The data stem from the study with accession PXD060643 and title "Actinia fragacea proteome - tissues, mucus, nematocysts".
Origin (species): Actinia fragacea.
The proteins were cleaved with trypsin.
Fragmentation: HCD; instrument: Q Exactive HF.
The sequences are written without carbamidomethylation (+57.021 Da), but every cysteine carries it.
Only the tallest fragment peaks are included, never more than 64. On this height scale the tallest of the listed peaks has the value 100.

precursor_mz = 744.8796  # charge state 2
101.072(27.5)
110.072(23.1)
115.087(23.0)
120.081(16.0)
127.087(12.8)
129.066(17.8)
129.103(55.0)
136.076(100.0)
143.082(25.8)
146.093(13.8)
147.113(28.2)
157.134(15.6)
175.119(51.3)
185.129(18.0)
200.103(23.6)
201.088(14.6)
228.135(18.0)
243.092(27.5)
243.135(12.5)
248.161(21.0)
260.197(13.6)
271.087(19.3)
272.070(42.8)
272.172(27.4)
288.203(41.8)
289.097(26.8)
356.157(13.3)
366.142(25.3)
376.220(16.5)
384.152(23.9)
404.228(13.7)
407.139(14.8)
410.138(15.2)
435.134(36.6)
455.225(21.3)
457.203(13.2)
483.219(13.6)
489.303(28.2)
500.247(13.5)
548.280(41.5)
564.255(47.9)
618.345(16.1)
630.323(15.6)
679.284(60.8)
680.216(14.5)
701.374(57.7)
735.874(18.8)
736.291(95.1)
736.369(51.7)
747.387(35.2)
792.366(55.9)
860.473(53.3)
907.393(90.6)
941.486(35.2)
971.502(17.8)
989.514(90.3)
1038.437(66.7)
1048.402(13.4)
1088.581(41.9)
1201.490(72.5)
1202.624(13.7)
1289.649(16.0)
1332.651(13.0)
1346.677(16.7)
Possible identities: {"AAGSNVELEELQTK": "firm, 99%"}
Modified residues: none
Theoretical neutral mass: 1487.7468 Da
Explained intensity: 33%
Order not shown by the fragments: none
Matched peaks: [(989.514, "y_8"), (129.103, "y_1-18"), (860.473, "y_7"), (736.369, "p-17(2+)"), (1088.581, "y_9"), (747.387, "y_6"), (147.113, "y_1"), (489.303, "y_4"), (101.072, "Q immonium"), (143.082, "b_2"), (384.152, "b_5-17"), (200.103, "b_3"), (115.087, "a_2"), (248.161, "y_2"), (735.874, "p-18(2+)"), (971.502, "y_8-18"), (1346.677, "y_12"), (376.220, "y_3"), (618.345, "y_5"), (1289.649, "y_11"), (1202.624, "y_10"), (483.219, "b_6-17"), (500.247, "b_6")]